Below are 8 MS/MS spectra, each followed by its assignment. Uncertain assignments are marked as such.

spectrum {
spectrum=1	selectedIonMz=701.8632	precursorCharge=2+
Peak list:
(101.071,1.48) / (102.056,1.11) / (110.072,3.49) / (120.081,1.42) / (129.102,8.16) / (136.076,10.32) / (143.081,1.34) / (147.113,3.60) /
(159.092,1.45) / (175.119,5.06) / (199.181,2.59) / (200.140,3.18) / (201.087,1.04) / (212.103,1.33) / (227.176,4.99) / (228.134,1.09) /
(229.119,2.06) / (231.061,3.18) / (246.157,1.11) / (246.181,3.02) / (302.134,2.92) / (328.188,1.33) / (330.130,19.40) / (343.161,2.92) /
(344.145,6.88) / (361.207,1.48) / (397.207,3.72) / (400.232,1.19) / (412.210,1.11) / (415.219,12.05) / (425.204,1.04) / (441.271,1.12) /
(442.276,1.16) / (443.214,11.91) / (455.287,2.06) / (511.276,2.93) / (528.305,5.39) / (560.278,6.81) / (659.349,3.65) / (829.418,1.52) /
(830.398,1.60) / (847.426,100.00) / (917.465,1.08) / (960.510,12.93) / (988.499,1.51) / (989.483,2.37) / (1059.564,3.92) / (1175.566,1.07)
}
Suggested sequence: LN(+0.98)DVIPNATTTSR, probability 0.85; something else, probability 0.15
Backbone bonds with an ion: 5 of 12
Source protein: Paraflagellar rod component (Tb10.26.0680, Q389K9)
Location: 30-42
Residues the ladder does not order: L1-N2, P6-S12
Fragment annotation: 175.119 (y1), 212.103 (internal PN), 229.119 (b2), 231.061 (internal N(+0.98)D), 328.188 (internal DVI), 330.130 (internal N(+0.98)DV), 344.145 (b3), 415.219 (a4), 425.204 (b4-18), 443.214 (b4), 829.418 (y8-18), 830.398 (y8-17), 847.426 (y8), 960.510 (y9)

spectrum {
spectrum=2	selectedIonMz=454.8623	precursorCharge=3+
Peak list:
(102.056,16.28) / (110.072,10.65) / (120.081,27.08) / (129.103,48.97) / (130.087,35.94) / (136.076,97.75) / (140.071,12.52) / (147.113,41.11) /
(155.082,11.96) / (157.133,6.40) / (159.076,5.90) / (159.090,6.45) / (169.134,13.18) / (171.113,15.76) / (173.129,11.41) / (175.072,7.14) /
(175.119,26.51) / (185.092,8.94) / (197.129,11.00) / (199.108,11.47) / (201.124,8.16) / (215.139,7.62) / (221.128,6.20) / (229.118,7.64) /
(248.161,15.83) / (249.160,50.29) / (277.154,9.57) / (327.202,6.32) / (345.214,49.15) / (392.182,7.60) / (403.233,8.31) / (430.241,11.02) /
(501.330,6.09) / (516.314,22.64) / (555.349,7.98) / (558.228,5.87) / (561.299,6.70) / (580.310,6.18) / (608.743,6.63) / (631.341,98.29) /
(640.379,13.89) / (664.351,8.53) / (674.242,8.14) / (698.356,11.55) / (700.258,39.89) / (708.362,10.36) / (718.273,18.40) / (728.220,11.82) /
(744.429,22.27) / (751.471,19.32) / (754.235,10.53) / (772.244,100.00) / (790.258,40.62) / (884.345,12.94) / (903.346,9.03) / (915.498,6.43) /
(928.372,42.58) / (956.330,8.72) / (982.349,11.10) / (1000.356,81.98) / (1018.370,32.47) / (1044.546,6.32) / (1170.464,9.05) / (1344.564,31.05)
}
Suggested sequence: ETTFTGDIDPTK with a calcium ion in place of two protons (+37.947 Da); the site is not settled, probability 0.40; something else, probability 0.60
Fragment annotation: 102.056 (a1), 120.081 (Imm-F), 129.103 (y1-18), 130.087 (y1-17), 147.113 (y1), 248.161 (y2), 327.202 (y3-18), 345.214 (y3), 558.228 (y10-17(2+)), 772.244 (b7-18), 790.258 (b7), 903.346 (b8), 1000.356 (b9-18), 1018.370 (b9)

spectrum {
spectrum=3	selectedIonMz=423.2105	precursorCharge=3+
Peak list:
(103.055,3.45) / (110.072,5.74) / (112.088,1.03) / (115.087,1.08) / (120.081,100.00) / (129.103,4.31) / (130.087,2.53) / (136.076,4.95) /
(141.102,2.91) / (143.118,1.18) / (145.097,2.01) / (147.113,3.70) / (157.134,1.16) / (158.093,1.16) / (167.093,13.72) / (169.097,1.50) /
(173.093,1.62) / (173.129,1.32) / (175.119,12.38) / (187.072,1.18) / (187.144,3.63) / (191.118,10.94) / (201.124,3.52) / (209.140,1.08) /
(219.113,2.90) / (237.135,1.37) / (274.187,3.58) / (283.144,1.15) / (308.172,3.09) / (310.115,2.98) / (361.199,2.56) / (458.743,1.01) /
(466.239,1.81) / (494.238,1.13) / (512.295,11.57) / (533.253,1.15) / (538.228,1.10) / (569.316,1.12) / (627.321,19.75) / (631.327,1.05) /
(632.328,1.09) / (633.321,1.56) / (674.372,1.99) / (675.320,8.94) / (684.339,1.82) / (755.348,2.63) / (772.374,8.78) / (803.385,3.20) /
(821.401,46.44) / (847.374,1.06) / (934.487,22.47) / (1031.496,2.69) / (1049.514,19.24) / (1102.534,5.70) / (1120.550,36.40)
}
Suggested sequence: FADLH(+57.02)DTHVR, probability 0.70; something else, probability 0.30
Fragment annotation: 110.072 (Imm-H), 112.088 (Imm-R-17), 120.081 (Imm-F), 158.093 (y1-17), 175.119 (y1), 187.072 (internal AD), 191.118 (a2), 209.140 (internal HV-28), 219.113 (b2), 237.135 (internal HV), 274.187 (y2), 308.172 (internal LH(+57.02)), 310.115 (internal H(+57.02)D), 458.743 (y7-18(2+)), 494.238 (internal ADLH(+57.02)), 512.295 (y4), 538.228 (internal DLH(+57.02)D), 627.321 (y5), 803.385 (y6-18), 821.401 (y6), 934.487 (y7), 1031.496 (y8-18), 1049.514 (y8), 1102.534 (y9-18), 1120.550 (y9)

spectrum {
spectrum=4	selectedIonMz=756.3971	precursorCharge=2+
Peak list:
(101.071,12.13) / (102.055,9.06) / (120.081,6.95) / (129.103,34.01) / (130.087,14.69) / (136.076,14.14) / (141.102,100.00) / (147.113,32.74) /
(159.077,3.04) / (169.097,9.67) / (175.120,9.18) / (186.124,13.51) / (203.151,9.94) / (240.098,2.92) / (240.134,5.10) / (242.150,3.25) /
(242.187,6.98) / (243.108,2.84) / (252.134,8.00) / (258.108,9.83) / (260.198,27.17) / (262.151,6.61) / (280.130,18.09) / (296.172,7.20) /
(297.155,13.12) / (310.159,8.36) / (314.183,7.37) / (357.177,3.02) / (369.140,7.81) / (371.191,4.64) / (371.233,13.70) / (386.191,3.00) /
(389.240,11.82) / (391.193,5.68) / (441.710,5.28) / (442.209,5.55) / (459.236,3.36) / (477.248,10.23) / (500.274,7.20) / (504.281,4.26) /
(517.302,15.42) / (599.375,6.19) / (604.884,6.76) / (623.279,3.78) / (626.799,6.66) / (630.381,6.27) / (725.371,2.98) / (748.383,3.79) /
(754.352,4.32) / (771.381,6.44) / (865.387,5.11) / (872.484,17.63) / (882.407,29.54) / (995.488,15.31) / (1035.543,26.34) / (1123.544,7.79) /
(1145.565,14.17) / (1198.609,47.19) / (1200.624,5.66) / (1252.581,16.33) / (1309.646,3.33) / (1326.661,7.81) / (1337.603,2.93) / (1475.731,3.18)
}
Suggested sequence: K(+57.02)QYYNQIQELK, probability 0.65; (+57.02)-KQYYNQIQELK, probability 0.20
The peaks do not settle the modification site.
Source protein: Kinesin-like protein (Tb10.61.1750, Q388B7)
Location: 477-487
Fragment annotation for the leading candidate: 101.071 (Imm-Q), 102.055 (Imm-E), 129.103 (y1-18), 130.087 (y1-17), 136.076 (Imm-Y), 147.113 (y1), 240.098 (internal QE-18), 242.150 (internal QI), 242.187 (y2-18), 243.108 (internal NQ), 258.108 (internal QE), 260.198 (y2), 296.172 (b2-18), 297.155 (b2-17), 314.183 (b2), 371.191 (internal IQE), 371.233 (y3-18), 389.240 (y3), 441.710 (b6(2+)), 442.209 (b6(2+) 13C), 459.236 (b3-18), 477.248 (b3), 500.274 (y4-17), 517.302 (y4), 623.279 (b4-17), 626.799 (b9(2+)), 630.381 (y5), 754.352 (b5), 865.387 (b6-17), 872.484 (y7), 882.407 (b6), 995.488 (b7), 1035.543 (y8), 1123.544 (b8), 1198.609 (y9), 1252.581 (b9), 1309.646 (y10-17), 1326.661 (y10)

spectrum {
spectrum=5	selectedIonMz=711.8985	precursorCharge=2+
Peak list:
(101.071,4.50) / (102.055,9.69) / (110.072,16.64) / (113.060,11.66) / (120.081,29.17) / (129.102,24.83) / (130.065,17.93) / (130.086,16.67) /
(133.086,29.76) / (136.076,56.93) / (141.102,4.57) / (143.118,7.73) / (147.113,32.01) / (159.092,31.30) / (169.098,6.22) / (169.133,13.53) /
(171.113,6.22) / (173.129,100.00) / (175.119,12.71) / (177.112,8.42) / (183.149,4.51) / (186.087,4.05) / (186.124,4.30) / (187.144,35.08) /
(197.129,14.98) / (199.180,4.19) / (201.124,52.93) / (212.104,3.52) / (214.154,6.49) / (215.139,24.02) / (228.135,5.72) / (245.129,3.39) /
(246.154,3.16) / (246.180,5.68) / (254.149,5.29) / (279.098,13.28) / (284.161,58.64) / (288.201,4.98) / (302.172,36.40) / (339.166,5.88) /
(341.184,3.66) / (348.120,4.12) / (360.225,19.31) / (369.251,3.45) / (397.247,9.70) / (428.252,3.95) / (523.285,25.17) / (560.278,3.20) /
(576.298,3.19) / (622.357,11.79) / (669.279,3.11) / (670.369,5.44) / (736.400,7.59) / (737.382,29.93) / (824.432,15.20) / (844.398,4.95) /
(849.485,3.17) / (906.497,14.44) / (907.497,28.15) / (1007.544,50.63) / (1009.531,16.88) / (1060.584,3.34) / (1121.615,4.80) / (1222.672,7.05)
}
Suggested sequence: SITLTGIN(+0.98)VYNVK, probability 0.25; something else, probability 0.75
Fragment annotation: 129.102 (y1-18), 130.086 (y1-17), 136.076 (Imm-Y), 143.118 (internal GI-28), 147.113 (y1), 171.113 (internal GI), 173.129 (a2), 187.144 (internal IT-28), 197.129 (internal IT-18), 201.124 (b2), 215.139 (internal IT), 246.180 (y2), 284.161 (b3-18), 302.172 (b3), 360.225 (y3), 397.247 (b4-18), 523.285 (y4), 622.357 (y5), 737.382 (y6), 907.497 (y8), 1121.615 (y10), 1222.672 (y11)

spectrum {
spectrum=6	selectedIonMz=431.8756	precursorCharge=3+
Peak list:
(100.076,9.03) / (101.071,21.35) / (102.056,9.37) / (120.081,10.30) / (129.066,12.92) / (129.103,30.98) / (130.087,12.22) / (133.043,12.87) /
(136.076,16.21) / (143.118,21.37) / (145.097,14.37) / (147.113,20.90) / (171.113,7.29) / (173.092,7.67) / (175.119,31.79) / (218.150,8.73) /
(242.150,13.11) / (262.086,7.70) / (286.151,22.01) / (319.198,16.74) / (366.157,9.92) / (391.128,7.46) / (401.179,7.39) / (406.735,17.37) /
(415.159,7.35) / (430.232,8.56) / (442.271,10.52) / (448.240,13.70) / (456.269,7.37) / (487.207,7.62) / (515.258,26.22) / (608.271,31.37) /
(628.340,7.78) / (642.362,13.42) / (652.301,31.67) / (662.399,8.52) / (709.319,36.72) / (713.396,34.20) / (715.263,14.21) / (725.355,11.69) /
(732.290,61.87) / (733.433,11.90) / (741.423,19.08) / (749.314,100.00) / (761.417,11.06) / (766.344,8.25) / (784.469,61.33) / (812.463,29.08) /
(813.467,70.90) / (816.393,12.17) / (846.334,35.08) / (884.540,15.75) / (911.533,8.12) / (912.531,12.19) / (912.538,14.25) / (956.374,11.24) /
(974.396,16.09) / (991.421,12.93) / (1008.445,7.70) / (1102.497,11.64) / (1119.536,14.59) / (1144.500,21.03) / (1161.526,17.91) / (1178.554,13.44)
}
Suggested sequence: ATLQNNLPNER with an aluminium ion in place of three protons (+23.958 Da); the site is not settled, probability 0.90
Source protein: Glyceraldehyde-3-phosphate dehydrogenase, glycosomal (P22512)
Location: 314-324
Fragment annotation: 101.071 (Imm-Q), 145.097 (a2), 173.092 (b2), 175.119 (y1), 652.301 (y5), 749.314 (y6-17), 766.344 (y6), 991.421 (y8-17), 1008.445 (y8)

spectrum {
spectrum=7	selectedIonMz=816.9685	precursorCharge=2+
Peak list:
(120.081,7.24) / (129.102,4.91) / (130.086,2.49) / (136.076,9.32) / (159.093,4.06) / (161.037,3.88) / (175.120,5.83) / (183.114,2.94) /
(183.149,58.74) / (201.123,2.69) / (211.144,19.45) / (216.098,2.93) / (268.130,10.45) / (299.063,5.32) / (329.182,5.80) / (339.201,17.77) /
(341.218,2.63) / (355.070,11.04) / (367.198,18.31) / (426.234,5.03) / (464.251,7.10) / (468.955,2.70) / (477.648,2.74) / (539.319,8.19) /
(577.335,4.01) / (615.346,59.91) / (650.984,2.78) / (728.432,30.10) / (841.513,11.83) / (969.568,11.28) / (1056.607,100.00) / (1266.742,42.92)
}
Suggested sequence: IN(-17.03)GVPISQILPETLR, probability 0.70; something else, probability 0.30
Fragment annotation: 175.120 (y1), 183.114 (a2), 183.149 (internal PI-28), 201.123 (internal IS), 211.144 (internal PI), 216.098 (internal SQ), 268.130 (b3), 329.182 (internal ISQ), 339.201 (a4), 367.198 (b4), 426.234 (internal PISQ), 464.251 (b5), 539.319 (internal PISQI), 577.335 (b6), 615.346 (y5), 728.432 (y6), 841.513 (y7), 969.568 (y8), 1056.607 (y9), 1266.742 (y11)

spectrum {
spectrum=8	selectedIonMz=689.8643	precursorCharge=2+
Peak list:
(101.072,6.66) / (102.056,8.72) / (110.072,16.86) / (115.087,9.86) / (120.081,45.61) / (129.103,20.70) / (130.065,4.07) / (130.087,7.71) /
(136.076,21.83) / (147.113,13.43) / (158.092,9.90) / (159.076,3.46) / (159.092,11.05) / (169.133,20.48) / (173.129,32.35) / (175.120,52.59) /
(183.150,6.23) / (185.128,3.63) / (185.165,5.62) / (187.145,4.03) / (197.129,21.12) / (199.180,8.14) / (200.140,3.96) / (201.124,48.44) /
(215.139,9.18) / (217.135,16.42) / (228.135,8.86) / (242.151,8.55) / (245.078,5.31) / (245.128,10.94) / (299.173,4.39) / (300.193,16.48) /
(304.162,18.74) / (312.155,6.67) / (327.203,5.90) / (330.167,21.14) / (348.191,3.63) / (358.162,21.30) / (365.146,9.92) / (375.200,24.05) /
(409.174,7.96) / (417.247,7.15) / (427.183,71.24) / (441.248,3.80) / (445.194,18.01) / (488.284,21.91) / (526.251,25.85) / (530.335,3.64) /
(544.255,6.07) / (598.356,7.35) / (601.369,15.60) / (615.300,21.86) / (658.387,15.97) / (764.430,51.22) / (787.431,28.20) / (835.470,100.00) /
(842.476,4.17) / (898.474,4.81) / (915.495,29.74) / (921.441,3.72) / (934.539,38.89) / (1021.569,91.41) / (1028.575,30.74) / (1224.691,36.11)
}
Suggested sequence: (+27.99)-TDISVAYLLAER, probability 0.80; T(+27.99)DISVAYLLAER, probability 0.05
The peaks do not settle the modification site.
Source protein: Sodium stibogluconate resistance protein (Tb07.27E10.660, Q57ZF5)
Location: 130-141
Fragment annotation for the leading candidate: 102.056 (a1), 136.076 (Imm-Y), 158.092 (y1-17), 173.129 (internal IS-28), 175.120 (y1), 185.128 (internal LA), 201.124 (internal IS), 245.078 (b2), 300.193 (internal ISV), 304.162 (y2), 330.167 (a3), 348.191 (internal AYL), 358.162 (b3), 375.200 (y3), 427.183 (b4-18), 445.194 (b4), 488.284 (y4), 526.251 (b5-18), 601.369 (y5), 615.300 (b6), 764.430 (y6), 835.470 (y7), 934.539 (y8), 1021.569 (y9)

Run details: The analysed material came from Trypanosoma brucei. BioID streptavidin enrichment; short SDS-PAGE single band, reduction, alkylation, in-gel trypsin digest; nanoLC C18 108 min gradient on Q Exactive, positive mode, top-12 data-dependent HCD. Digestion enzyme: trypsin. Mass spectrometer: Q Exactive. Charge deconvolution was applied to those fragments whose charge was readable.